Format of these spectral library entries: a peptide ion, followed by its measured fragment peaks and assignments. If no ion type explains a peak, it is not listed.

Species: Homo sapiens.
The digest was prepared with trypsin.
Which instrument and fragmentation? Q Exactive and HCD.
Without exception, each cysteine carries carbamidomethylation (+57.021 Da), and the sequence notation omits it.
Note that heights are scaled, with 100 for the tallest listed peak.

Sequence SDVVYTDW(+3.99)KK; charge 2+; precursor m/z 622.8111
129.102	72	y1-H2O
130.086	15	y1-NH3
136.075	18	immonium Y
147.112	28	y1
159.091	7	immonium W
171.149	16	internal VV-CO
175.071	10	a2
187.107	4	internal DV-CO
199.144	9	internal VV
203.066	41	b2
215.102	3	internal DV
235.143	4	internal VY-CO
263.138	3	internal VY
265.118	8	internal YT
274.139	12	a3
275.207	12	y2
302.134	85	b3
306.108	3	internal DW(+3.99)
319.175	4	internal W(+3.99)K
373.207	4	a4
401.202	14	b4
407.153	4	internal TDW(+3.99)
448.254	8	y3-NH3
465.282	14	y3
472.247	3	y7++
521.781	3	y8++
570.216	7	internal YTDW(+3.99)
580.309	10	y4
681.354	35	y5
826.404	15	y6-H2O
844.414	100	y6
925.470	8	y7-H2O
943.486	72	y7
1042.555	14	y8
Match probability: 0.90

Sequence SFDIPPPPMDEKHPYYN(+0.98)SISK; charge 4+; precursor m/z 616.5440
110.071	10	immonium H
120.081	13	immonium F
129.102	13	y1-H2O
130.086	5	y1-NH3
136.076	3	immonium Y
147.113	9	y1
167.118	8	internal PP-CO
195.113	13	internal PP
201.123	24	internal SI
207.113	100	a2
216.134	4	y2-H2O
229.118	3	internal DI
233.128	5	internal PY-CO
234.144	17	y2
235.107	37	b2
261.123	4	internal PY
263.102	8	internal FD
344.126	2	internal PMD
347.228	2	y3
350.134	85	b3
434.260	18	y4
435.222	8	a4
441.179	4	internal PPMD
463.218	6	b4
473.169	3	internal PMDE
486.736	18	y8++
532.273	2	a5
538.231	3	internal PPPMD
539.214	2	internal PYYN(+0.98)
546.261	3	y9-H2O++
549.287	10	y5
555.267	6	y9++
560.271	6	b5
570.219	2	internal PPMDE
570.601	4	y14+++
570.933	5	y14+++ iso1
601.264	3	internal PMDEK
602.949	25	y15+++
619.312	3	y10++
635.300	27	y16+++
657.320	3	b6
667.651	30	y17+++
683.832	2	y11++
698.316	8	internal PPMDEK
712.349	12	y6
741.343	2	y12++
806.863	3	y13++
855.394	23	y14++
875.411	7	y7
894.914	4	y15-H2O++
895.412	5	y15-NH3++
903.920	39	y15++
952.446	16	y16++
972.466	43	y8
1000.976	4	y17++
1109.523	5	y9
1366.653	2	y11
Match probability: 0.99